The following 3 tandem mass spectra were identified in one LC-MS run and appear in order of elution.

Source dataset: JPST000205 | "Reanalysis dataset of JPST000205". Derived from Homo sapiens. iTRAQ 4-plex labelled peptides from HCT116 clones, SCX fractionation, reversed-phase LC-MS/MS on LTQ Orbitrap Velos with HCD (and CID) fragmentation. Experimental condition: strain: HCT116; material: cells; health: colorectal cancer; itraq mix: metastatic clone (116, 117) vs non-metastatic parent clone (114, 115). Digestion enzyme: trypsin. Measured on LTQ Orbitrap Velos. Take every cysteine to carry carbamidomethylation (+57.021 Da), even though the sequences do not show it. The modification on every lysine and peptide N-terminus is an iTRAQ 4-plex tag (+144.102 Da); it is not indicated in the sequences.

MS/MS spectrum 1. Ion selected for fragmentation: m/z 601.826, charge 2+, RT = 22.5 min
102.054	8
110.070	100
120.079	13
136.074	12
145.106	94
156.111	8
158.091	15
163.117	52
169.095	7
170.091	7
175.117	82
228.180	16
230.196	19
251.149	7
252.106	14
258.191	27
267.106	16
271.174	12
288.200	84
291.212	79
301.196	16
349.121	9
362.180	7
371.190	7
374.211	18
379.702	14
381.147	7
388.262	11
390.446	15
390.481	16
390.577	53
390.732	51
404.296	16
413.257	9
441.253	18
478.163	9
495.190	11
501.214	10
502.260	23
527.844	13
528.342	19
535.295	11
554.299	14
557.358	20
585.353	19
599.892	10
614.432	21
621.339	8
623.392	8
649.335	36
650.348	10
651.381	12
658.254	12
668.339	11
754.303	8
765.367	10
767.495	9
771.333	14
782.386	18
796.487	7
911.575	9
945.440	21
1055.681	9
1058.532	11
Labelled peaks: 175.117: y1, 288.200: y2, 554.299: y4, 668.339: y5, 782.386: y6, 945.440: y7, 258.191: b1, 535.295: b3, 649.335: b4, 158.091: y1-NH3, 271.174: y2-NH3, 230.196: a1, 621.339: a4, 381.147: NHE internal, 495.190: NNHE internal, 102.054: imm E, 110.070: imm H, 136.074: imm Y, 145.106: intact tag, 650.348: b4 isotope
Match: LYNNHEIR (highly likely)
Mods: only the fixed ones; Molecular formula: C50[13C]3H83N16[15N]O15; Calculated mass: 1201.6326 Da; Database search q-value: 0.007

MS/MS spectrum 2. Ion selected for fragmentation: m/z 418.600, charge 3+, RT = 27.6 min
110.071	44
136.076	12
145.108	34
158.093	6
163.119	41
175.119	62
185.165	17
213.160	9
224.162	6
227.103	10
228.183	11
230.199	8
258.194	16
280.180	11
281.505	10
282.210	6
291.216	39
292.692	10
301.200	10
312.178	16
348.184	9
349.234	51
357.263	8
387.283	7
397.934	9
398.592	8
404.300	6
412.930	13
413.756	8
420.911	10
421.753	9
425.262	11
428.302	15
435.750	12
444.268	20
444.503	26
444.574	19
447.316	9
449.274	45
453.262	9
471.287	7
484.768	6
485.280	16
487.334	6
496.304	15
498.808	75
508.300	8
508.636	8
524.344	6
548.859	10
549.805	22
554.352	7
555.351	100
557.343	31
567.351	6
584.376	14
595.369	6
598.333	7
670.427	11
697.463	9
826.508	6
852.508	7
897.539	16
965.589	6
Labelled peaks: 175.119: y1, 447.316: y2, 224.162: y2^2+, 584.376: y3, 292.692: y3^2+, 697.463: y4, 349.234: y4^2+, 826.508: y5, 413.756: y5^2+, 897.539: y6, 449.274: y6^2+, 498.808: y7^2+, 258.194: b1, 357.263: b2, 428.302: b3, 557.343: b4, 670.427: b5, 158.093: y1-NH3, 567.351: y3-NH3, 230.199: a1, 412.930: precursor-NH3^3+, 110.071: imm H, 145.108: intact tag
Match: LVAELHKR (highly likely)
Mods: only the fixed ones; Molecular formula: C51[13C]6H100N16[15N]2O13; Calculated mass: 1252.7859 Da; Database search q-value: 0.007

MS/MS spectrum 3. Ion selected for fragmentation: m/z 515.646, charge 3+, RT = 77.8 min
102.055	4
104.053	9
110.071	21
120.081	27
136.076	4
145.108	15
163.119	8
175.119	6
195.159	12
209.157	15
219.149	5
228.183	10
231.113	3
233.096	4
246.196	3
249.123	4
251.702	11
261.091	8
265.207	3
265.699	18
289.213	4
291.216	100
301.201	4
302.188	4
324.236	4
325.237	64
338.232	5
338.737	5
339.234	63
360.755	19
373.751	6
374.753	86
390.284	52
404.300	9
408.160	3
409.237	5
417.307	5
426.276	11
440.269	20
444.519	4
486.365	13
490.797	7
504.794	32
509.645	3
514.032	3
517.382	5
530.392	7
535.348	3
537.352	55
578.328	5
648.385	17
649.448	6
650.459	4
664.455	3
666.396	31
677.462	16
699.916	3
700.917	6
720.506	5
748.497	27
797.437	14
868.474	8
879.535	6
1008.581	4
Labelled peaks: 291.216: y1, 390.284: y2, 537.352: y3, 666.396: y4, 797.437: y5, 868.474: y6, 417.307: b1, 209.157: b1^2+, 530.392: b2, 265.699: b2^2+, 677.462: b3, 339.234: b3^2+, 748.497: b4, 374.753: b4^2+, 879.535: b5, 440.269: b5^2+, 1008.581: b6, 504.794: b6^2+, 578.328: b7^2+, 648.385: y4-H2O, 720.506: a4, 509.645: precursor-H2O^3+, 233.096: ME-CO internal, 261.091: ME internal, 408.160: MEF internal, 102.055: imm E, 104.053: imm M, 120.081: imm F, 145.108: intact tag
Match: KLFAMEFVK (almost certain)
Mods: only the fixed ones; Molecular formula: C66[13C]9H121N14[15N]3O15S; Calculated mass: 1543.9162 Da; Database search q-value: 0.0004